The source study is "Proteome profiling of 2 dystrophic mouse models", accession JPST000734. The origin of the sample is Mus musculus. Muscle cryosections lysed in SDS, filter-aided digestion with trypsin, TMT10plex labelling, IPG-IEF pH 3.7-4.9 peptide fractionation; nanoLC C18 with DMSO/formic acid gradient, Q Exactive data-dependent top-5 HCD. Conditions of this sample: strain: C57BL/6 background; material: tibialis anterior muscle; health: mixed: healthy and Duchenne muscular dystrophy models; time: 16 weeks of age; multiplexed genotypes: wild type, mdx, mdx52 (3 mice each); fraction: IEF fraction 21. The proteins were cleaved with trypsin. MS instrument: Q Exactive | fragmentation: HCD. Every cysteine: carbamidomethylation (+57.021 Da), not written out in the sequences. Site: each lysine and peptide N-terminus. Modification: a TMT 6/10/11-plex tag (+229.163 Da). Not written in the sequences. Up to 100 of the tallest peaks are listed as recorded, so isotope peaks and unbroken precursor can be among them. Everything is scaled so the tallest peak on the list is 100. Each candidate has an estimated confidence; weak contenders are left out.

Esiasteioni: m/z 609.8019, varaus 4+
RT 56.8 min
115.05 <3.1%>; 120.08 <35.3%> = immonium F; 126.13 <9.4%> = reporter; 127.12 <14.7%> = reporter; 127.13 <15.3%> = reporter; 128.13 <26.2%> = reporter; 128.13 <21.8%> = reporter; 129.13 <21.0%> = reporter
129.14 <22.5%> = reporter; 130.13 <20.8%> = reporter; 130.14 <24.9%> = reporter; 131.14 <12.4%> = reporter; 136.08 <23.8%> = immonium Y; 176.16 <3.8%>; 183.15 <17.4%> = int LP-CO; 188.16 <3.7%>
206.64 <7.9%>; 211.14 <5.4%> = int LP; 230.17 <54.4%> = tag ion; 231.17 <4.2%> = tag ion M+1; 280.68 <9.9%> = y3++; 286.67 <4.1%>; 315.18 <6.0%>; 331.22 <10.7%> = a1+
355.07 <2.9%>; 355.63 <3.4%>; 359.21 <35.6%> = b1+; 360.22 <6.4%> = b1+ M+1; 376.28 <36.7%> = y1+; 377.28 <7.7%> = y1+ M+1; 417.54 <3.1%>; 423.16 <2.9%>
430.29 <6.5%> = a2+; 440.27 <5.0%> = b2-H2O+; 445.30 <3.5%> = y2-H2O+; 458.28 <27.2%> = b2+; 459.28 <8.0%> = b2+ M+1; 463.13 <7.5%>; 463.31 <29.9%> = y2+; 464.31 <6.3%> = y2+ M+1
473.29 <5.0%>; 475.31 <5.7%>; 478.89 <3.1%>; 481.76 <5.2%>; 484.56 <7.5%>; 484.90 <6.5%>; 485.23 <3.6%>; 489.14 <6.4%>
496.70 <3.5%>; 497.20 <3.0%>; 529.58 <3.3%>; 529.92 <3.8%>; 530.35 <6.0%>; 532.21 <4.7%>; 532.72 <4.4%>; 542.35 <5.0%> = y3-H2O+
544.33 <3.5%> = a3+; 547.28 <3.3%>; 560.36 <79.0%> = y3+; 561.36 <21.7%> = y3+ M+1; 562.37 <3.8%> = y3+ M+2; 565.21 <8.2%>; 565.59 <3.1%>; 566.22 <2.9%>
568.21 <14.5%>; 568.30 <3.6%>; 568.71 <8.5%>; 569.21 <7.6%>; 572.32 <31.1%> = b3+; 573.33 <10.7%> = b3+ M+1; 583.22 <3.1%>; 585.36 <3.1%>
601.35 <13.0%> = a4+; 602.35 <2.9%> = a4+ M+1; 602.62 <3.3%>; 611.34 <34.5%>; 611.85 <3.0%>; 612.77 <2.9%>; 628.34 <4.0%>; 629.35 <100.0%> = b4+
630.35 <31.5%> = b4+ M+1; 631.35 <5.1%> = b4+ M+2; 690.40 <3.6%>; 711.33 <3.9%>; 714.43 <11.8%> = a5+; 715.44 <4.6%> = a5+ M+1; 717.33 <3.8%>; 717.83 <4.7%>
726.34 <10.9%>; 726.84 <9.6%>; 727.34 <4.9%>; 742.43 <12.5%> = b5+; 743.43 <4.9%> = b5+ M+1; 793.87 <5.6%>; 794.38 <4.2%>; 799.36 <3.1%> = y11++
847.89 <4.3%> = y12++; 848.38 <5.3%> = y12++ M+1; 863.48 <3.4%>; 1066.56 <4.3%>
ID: EVNGLPIMESNYFDPSK, carrying a calcium ion in place of two protons (+37.947 Da) at an undetermined site (prob. 90%)
Protein match: NADH dehydrogenase [ubiquinone] 1 beta subcomplex subunit 11, mitochondrial (Ndufb11, O09111)
Residues: 128-144
Precursor neutral mass: 2435.178 Da